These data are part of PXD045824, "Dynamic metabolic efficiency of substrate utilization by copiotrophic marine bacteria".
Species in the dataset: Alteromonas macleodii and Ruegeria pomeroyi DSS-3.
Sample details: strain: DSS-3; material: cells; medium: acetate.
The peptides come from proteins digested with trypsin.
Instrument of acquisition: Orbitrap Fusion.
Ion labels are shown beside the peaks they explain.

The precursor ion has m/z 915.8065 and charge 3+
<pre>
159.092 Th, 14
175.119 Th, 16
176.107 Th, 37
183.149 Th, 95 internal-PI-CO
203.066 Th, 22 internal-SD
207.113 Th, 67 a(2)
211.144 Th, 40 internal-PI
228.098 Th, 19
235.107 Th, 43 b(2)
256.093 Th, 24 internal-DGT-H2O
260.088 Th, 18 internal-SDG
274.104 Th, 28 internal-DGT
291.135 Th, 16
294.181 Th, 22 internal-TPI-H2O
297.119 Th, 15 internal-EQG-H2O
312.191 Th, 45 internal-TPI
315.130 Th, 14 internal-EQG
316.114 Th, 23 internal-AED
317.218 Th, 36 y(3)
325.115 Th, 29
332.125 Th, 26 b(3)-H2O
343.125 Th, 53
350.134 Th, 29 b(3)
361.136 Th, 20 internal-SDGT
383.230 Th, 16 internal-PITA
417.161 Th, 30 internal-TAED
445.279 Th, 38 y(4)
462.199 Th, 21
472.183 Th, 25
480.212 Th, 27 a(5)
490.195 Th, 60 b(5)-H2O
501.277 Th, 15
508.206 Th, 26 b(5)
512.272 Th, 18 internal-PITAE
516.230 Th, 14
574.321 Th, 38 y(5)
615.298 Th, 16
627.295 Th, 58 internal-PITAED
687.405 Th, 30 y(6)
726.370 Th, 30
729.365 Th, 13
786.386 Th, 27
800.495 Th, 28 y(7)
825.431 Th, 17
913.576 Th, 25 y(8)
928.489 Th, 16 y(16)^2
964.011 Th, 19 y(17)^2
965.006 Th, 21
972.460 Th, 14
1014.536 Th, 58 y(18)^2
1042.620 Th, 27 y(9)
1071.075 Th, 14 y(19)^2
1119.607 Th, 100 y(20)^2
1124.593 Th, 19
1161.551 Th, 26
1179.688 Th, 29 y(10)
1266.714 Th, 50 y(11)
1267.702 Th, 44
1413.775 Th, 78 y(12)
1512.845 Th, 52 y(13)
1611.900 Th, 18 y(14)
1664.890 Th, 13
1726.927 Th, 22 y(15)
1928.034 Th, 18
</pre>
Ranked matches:
1. FSDGTPITAEDVVFSHELLLEQGLK (99%)
PTMs: none | Molecular formula: C124H193N29O41 | Monoisotopic mass: 2744.3909 Da | Precursor mass error: +2.5 ppm | Intensity explained: 74% | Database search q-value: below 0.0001 | Protein match: Oligopeptide/dipeptide uptake family ABC transporter, periplasmic substrate-binding protein (yejA, Q5LMM6) | Species: Ruegeria pomeroyi | Neutral mass: 2744.398 Da | Residues the ladder does not order: F1-S2, G4-T5, G23-K25